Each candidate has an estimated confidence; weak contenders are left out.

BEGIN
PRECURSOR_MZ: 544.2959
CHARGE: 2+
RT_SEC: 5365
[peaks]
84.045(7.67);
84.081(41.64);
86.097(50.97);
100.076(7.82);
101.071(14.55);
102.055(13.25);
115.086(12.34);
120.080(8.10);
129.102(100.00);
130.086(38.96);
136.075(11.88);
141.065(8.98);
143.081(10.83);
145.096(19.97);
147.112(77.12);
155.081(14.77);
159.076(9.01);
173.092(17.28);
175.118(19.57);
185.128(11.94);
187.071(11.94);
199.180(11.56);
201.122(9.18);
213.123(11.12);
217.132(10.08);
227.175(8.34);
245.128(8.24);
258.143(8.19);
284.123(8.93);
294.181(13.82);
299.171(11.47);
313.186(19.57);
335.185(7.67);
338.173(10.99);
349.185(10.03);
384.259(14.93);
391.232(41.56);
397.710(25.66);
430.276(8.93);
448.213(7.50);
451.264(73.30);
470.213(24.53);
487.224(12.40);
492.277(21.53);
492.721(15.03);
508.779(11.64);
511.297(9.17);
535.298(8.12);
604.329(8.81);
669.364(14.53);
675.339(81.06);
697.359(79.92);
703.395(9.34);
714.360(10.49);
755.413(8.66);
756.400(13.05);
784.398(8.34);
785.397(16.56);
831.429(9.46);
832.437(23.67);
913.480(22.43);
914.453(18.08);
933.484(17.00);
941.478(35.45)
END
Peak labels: y1 +K at 147.112, y2 +F at 294.181, y3 +P at 391.232, y8^2 at 451.264, y9^2 +D at 508.779, b2 +AD at 187.071, b5 +GSR at 487.224, b7 +PL at 697.359, b7^2 at 349.185, b8^2 +P at 397.710, b9 +F at 941.478, y1-18 at 129.102, y1-17 at 130.086, a2 at 159.076, a7 at 669.364, a9 at 913.480, Imm-K-17 at 84.081, Imm-L/I at 86.097, Imm-F at 120.080
First choice: ADGSRPLPFK - secure, 99%
Formula: C49H78N14O14; Precursor error: -4.5 ppm; Backbone bonds with an ion: 6 of 9; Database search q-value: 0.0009; Neutral mass: 1086.577 Da; Order taken from the database: G3-R5, P6-L7

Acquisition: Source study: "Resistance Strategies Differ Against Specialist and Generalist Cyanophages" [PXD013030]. The sample: organism: Synechococcus; treatment: cyanophage infection. Proteins were proteolysed with trypsin. For these measurements the instrument was Q Exactive and fragmentation was done by HCD.